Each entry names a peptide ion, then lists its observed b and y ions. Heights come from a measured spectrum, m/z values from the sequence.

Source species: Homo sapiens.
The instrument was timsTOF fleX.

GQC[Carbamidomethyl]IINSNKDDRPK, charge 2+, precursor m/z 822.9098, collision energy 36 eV
244.166	25	y2
346.118	61	b3
400.267	67	y3
459.202	66	b4
515.294	100	y4
572.286	66	b5
630.321	78	y5
686.329	51	b6
773.361	20	b7
872.458	37	y7
959.490	42	y8
1015.499	54	b9
1073.533	49	y9
1130.526	40	b10
1186.617	28	y10
1245.553	75	b11

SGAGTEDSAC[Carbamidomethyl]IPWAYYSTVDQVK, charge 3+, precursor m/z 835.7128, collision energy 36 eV
374.167	12	b5
374.240	13	y3
470.243	21	y8++
489.267	32	y4
503.210	13	b6
551.774	19	y9++
587.293	15	y10++
588.335	18	y5
618.237	7	b7
680.333	14	y11++
689.383	24	y6
705.269	2	b8
728.859	100	y12++
776.306	16	b9
776.415	41	y7
785.401	17	y13++
936.336	14	b10
939.478	40	y8
944.451	7	y16++
1001.964	13	y17++
1049.420	35	b11
1102.542	12	y9
1117.010	9	y19++
1146.473	7	b12
1173.579	21	y10
1332.552	16	b13
1359.658	7	y11
1403.590	11	b14
1456.711	13	y12

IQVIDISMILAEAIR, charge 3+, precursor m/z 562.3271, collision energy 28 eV
242.150	29	b2
288.203	20	y2
336.706	33	y6++
341.218	36	b3
359.240	36	y3
488.283	16	y4
559.320	100	y5
569.329	13	b5
672.404	97	y6
682.413	24	b6
769.445	16	b7
785.488	71	y7
900.486	29	b8
916.528	26	y8
1003.560	17	y9
1013.570	24	b9
1126.654	20	b10
1231.672	19	y11
1326.734	4	b12

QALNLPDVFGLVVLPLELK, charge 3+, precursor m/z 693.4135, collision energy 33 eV
313.187	14	b3
427.230	46	b4
455.802	11	y8++
502.324	24	y4
540.314	62	b5
599.376	59	y5
712.460	66	y6
752.394	27	b7
811.529	44	y7
851.462	100	b8
910.597	32	y8
1023.681	35	y9
1055.552	29	b10
1080.703	48	y10
1168.636	47	b11

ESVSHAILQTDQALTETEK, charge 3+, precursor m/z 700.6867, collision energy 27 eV
483.256	100	b9++
506.246	39	y4
591.293	10	b11++
607.293	76	y5
632.307	76	y11++
655.323	66	b12++
690.841	77	b13++
720.377	43	y6
724.362	54	b7
791.415	11	y7
837.446	47	b8
919.473	54	y8
965.505	62	b9
1034.500	28	y9
1135.548	41	y10
1181.580	65	b11
1263.606	20	y11

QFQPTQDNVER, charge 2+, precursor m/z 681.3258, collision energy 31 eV
276.134	41	b2
304.162	42	y2
404.193	70	b3
632.300	32	y5
760.358	45	y6
861.406	25	y7
958.459	100	y8
959.422	43	b8
1086.517	37	y9

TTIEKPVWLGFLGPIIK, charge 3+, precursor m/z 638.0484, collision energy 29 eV
316.187	36	b3
373.281	33	y3
394.257	48	y7++
445.229	36	b4
470.334	31	y4
478.266	73	b8++
479.310	62	y9++
527.355	70	y5
534.808	69	b9++
563.319	61	b10++
572.350	36	y10++
573.324	67	b5
636.853	100	b11++
640.439	58	y6
670.377	23	b6
693.395	12	b12++
721.906	41	b13++
734.458	48	y13++
769.445	44	b7
787.508	28	y7
798.979	35	y14++
826.974	18	b15++
844.529	73	y8
855.521	76	y15++
883.516	48	b16++
955.525	42	b8
957.613	41	y9
1068.609	25	b9
1125.630	29	b10

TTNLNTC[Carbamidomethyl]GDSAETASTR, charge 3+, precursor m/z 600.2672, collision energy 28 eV
430.230	21	b4
434.236	85	y4
535.283	48	y5
544.273	59	b5
645.320	49	b6
664.326	57	y6
735.363	43	y7
822.395	44	y8
1064.431	26	b10
1264.511	100	b12